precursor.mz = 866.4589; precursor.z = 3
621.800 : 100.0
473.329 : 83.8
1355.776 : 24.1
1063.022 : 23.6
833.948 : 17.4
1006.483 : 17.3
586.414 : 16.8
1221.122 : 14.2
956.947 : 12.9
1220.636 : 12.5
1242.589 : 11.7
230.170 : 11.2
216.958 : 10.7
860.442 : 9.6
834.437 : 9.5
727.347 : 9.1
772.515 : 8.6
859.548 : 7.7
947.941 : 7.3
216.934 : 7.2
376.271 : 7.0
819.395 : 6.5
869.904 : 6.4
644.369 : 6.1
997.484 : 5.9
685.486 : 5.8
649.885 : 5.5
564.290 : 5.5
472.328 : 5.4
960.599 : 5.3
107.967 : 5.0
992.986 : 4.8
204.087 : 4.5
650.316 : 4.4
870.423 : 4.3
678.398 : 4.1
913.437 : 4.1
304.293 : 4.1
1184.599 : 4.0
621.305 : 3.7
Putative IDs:
1. [TMT6plex]-NSGRPQEEDGPGPSTSSVIPK[TMT6plex]	99%
Calculated mass: 2596.3499 Da
Error: +1.9 ppm
Intensity explained: 79%
Bonds covered: 12 of 20
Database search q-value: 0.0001
Order not shown by the fragments: N1-R4, P5-E8, P11-G12, P13-S14
Interpreted peaks: y1 376.271; y2 473.329; y3 586.414; y4 685.486; y5 772.515; y6 859.548; y7 960.599; y11++ 649.885; y12 1355.776; y12++ 678.398; b4 644.369; b8++ 564.290; b9 1242.589; b9++ 621.800; b10++ 650.316; b12++ 727.347; b14++ 819.395; b15++ 869.904; b16++ 913.437; b17++ 956.947; b18++ 1006.483; b19++ 1063.022; b17-H2O++ 947.941; b18-H2O++ 997.484; precursor-H2O+++ 860.442; cleaved tag 230.170

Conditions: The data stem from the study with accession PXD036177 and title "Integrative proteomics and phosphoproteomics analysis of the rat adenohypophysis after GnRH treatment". Origin (species): Rattus norvegicus. Recorded for this sample: material: adenohypophysis; multiplexed conditions: negative control and GnRH (gonadorelin) treated. Proteins were digested with trypsin. MS instrument: Q Exactive HF | fragmentation: HCD.